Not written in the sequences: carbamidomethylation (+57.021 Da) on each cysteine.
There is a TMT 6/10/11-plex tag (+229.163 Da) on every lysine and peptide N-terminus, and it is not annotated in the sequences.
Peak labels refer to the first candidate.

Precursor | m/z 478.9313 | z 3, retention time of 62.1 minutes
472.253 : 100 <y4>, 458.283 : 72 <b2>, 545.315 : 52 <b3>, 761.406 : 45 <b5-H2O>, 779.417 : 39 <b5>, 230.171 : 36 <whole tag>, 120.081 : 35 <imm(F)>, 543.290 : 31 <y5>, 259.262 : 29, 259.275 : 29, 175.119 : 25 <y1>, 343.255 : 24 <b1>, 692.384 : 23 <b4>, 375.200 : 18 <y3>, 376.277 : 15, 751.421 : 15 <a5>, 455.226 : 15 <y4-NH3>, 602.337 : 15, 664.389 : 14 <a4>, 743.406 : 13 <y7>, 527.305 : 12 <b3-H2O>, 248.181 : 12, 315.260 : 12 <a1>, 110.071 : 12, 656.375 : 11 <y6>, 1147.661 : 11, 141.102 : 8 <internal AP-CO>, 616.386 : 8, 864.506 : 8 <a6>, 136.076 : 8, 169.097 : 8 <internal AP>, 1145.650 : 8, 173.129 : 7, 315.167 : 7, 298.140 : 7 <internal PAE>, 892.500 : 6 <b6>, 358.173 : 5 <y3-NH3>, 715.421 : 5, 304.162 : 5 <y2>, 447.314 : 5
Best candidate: LN[Deamidated]SFSLAPAER [possible, 50%]; or LN[Deamidated]SFSIAPAER [possible, 50%]

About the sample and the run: Source species: Bacillus subtilis PY79. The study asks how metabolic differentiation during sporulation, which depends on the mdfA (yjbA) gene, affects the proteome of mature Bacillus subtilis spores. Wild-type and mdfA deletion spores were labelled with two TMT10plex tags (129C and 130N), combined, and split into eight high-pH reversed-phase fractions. The sample: strain: PY79; material: mature spores; extract: high pH reversed-phase peptide fraction; fraction: 4. Protease used: trypsin. Source instrument: Orbitrap Fusion.